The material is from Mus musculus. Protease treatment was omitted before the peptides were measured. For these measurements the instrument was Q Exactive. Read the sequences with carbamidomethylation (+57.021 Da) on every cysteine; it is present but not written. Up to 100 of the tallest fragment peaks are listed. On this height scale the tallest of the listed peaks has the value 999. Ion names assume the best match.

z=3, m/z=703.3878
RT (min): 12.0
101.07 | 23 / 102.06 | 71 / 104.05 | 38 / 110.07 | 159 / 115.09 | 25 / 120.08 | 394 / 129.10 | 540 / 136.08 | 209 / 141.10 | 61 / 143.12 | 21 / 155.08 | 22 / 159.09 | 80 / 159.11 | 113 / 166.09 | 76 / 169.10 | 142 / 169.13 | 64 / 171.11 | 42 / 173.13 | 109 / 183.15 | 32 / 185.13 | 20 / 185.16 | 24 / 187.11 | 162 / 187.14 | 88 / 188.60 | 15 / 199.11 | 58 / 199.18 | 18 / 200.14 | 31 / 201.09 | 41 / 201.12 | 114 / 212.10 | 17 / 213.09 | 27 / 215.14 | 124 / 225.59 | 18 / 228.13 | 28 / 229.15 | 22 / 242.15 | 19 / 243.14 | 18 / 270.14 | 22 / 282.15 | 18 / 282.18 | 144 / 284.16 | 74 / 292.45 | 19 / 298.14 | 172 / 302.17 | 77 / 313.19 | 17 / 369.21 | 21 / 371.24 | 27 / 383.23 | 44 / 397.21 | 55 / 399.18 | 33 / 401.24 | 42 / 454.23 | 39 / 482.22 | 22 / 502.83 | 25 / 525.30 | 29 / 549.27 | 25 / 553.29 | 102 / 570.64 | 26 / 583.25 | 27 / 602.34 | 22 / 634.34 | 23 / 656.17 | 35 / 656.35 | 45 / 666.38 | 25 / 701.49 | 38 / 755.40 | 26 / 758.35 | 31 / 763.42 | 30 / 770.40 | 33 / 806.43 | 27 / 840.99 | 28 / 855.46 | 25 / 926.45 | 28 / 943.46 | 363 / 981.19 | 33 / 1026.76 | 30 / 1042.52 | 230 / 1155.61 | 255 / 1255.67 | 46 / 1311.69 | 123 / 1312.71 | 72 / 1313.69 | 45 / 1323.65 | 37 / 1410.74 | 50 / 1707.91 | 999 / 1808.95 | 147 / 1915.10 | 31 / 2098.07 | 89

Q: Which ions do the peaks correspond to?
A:
166.09  y1
758.35  y6
943.46  y8
1042.52  y9
1155.61  y10
1311.69  y12
656.35  y12++
770.40  y14++
1707.91  y16
1808.95  y17
187.11  b2
401.24  b4
926.45  y8-NH3
169.10  b2-H2O
282.18  b3-H2O
383.23  b4-H2O
159.11  a2
171.11  int(TP-CO)
173.13  int(SI-CO)
187.14  int(IT-CO)
199.11  int(TP)
201.09  int(AE)
201.12  int(SI)
215.14  int(IT)
270.14  int(TPA)
284.16  int(SIT-H2O)
298.14  int(PAE)
302.17  int(SIT)
397.21  int(PAEV)
399.18  int(TPAE)
454.23  int(PAEVG)
553.29  int(PAEVGV)
102.06  immonium E
120.08  immonium F

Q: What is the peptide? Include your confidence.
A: VSITPAEVGVLVGKDRSSFF - high

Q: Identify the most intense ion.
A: That peak, m/z 1707.91, is y16: the last 16 residues (PAEVGVLVGKDRSSFF), charge 1+.

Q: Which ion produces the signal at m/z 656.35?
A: The peak at m/z 656.35 is assigned to y12++, which represents the last 12 residues (GVLVGKDRSSFF), charge 2+.

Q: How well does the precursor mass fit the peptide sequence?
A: Calculated m/z 703.3844 implies an error of +4.8 ppm.